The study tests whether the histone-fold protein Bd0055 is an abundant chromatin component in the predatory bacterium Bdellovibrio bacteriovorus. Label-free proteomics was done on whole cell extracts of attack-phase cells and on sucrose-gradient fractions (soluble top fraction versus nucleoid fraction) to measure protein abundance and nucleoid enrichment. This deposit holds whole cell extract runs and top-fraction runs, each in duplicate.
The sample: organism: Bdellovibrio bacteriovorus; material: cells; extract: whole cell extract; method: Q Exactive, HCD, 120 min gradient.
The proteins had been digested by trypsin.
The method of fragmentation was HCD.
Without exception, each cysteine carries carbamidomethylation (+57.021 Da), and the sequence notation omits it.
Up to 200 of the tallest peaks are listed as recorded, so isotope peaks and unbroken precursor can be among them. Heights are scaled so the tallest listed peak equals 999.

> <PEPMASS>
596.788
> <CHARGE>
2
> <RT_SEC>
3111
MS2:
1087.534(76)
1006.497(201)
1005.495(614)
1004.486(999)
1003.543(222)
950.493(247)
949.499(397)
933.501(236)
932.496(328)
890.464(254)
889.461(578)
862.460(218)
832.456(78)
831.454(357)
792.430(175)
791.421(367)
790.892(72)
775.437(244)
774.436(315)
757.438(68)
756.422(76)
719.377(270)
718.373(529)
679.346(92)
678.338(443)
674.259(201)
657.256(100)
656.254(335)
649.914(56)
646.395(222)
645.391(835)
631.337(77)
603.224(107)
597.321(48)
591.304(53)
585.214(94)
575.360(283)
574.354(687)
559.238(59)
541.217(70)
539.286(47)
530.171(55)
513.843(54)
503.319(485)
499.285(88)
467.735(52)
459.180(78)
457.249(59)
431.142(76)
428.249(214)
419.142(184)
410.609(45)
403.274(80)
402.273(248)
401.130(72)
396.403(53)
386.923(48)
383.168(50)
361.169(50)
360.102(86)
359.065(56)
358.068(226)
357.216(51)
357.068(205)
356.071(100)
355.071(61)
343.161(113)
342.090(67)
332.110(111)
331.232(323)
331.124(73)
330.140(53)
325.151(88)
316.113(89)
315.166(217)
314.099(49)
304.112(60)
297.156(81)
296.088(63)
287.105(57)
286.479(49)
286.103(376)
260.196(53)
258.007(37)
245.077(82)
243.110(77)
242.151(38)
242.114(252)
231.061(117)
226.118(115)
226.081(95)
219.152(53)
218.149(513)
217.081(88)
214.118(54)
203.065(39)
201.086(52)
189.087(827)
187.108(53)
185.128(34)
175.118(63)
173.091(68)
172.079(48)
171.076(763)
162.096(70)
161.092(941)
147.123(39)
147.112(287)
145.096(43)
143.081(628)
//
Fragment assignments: 147.11 = y1, 218.15 = y2, 331.23 = y3, 402.27 = y4, 503.32 = y5, 574.35 = y6, 645.39 = y7, 774.44 = y8, 889.46 = y9, 1004.49 = y10, 189.09 = b2, 304.11 = b3, 419.14 = b4, 756.42 = y8-H2O, 1087.53 = y11-H2O, 171.08 = b2-H2O, 286.10 = b3-H2O, 401.13 = b4-H2O, 530.17 = b5-H2O, 161.09 = a2, 143.08 = internal-AA, 145.10 = internal-AT-CO, 173.09 = internal-AT, 185.13 = internal-AI, 201.09 = internal-EA, 203.07 = internal-DD-CO, 217.08 = internal-TD, 231.06 = internal-DD, 245.08 = internal-DE, 314.10 = internal-TDD-H2O, 315.17 = internal-AATA, 316.11 = internal-DEA, 332.11 = internal-TDD, 342.09 = internal-DDE-H2O, 360.10 = internal-DDE, 431.14 = internal-DDEA, 162.10 = a2 13C, 172.08 = b2-H2O 13C, 219.15 = y2 13C, 287.11 = b3-H2O 13C, 403.27 = y4 13C, 575.36 = y6 13C, 646.40 = y7 13C, 775.44 = y8 13C, 890.46 = y9 13C, 1005.50 = y10 13C, 1006.50 = y10 13C2
Proposed peptide: STDDEAATAIAK, firm
Chemical formula: C48H81N13O22; Theoretical neutral mass: 1191.5619 Da; Cleavages seen: 10 of 11; Source protein: RNA-binding protein (B9G79_11775, A0A1Z3N9T6); Species: Bdellovibrio bacteriovorus; Observed mass: 1191.561 Da; Residues the ladder does not order: S1-T2